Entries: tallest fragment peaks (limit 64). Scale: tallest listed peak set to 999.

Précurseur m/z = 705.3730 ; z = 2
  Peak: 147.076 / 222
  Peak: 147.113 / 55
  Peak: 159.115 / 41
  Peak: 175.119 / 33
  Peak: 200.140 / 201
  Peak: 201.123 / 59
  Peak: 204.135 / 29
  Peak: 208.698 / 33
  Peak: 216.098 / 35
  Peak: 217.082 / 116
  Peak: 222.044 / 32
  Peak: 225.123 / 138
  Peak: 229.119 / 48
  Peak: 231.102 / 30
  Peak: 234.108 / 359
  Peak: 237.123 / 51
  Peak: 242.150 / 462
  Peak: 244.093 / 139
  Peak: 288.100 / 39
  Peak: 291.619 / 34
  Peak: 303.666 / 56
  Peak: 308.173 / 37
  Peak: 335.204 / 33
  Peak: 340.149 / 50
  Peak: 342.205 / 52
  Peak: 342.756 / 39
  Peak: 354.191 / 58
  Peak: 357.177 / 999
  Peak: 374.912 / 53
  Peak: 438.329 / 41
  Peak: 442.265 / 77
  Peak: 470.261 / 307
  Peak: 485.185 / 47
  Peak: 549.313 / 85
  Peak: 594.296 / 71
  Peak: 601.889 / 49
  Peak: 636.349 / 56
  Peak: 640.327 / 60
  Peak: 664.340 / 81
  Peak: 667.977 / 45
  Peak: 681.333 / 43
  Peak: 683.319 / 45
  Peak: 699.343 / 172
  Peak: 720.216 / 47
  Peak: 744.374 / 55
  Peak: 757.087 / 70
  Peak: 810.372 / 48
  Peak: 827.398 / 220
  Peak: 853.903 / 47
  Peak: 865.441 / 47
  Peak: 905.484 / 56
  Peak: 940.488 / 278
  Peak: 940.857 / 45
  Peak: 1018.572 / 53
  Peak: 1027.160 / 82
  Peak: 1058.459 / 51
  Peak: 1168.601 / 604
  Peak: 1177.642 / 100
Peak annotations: [(147.076, "y1"), (234.108, "y2"), (699.343, "y7"), (827.398, "y8"), (940.488, "y9"), (1168.601, "y11"), (242.150, "b2"), (357.177, "b3"), (470.261, "b4"), (905.484, "b8"), (1018.572, "b9"), (216.098, "y2-H2O"), (217.082, "y2-NH3"), (681.333, "y7-H2O"), (810.372, "y8-NH3"), (225.123, "b2-NH3"), (340.149, "b3-NH3"), (442.265, "a4"), (201.123, "internal-LS"), (229.119, "internal-DL"), (244.093, "internal-QD"), (308.173, "internal-GHL"), (342.205, "internal-DLI")]
Peptide call: IQDLIQGHLSASQ [almost certain]
Theoretical neutral mass: 1408.7310 Da
Precursor error: +0.3 ppm
Share of listed intensity explained: 70%
Backbone bonds with an ion: 9 of 12
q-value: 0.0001
Organism: Mus musculus
Observed mass: 1408.731 Da
Order not shown by the fragments: I1-Q2, G7-H8, S10-A11

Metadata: The biological source of the sample is Mus musculus. Conditions of this sample: material: RNA pull-down eluate from differentiated neuronal cell lysate; extract: desthiobiotinylated RNA affinity purification. Proteins were proteolysed with trypsin. Which instrument? Q Exactive HF. The peak lists were processed by MaxQuant, which moves fragments of known charge to their 1+ m/z.